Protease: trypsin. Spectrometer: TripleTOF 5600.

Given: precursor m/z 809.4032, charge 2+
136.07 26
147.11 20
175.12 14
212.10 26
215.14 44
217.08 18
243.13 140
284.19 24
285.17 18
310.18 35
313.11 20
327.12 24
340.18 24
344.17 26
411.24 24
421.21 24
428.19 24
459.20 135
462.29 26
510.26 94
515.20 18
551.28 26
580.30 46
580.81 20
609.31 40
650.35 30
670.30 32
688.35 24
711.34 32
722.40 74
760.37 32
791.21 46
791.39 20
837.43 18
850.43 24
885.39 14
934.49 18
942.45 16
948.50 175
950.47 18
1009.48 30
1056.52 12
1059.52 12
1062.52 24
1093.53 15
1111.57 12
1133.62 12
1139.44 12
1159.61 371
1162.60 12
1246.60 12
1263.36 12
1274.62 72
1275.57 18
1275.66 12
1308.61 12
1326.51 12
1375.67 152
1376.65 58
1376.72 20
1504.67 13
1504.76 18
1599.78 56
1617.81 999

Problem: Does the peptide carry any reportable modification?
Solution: None to report.

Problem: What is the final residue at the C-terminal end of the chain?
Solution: Lysine [K].

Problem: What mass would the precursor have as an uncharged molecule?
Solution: 1616.792 Da = 2 × (m/z − 1.00728).

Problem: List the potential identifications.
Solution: IETDPNPELVAEYK
Confidence in the match: high

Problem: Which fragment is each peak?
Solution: 1617.81 (precursor), 1159.61 (y(10)), 948.50 (y(8)), 1375.67 (y(12)), 243.13 (b(2)), 459.20 (b(4)), 510.26 (y(4)), 722.40 (y(6)), 1274.62 (y(11)), 580.30 (y(10)(2+)), 215.14 (a(2)), 310.18 (y(2)), 670.30 (b(6)), 650.35 (internal-PNPELV), 1009.48 (b(9)), 551.28 (internal-PNPEL), 421.21 (y(3)-H2O), 688.35 (y(12)(2+)), 1308.61 (b(12))

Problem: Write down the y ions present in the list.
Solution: y2, y4, y6, y8, y10, y11 and y12.

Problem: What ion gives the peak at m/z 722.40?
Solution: Peak m/z 722.40 -> y(6): the last 6 residues (LVAEYK), charge 1+.

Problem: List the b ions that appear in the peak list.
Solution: b2, b4, b6, b9 and b12.

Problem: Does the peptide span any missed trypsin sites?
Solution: No missed cleavages.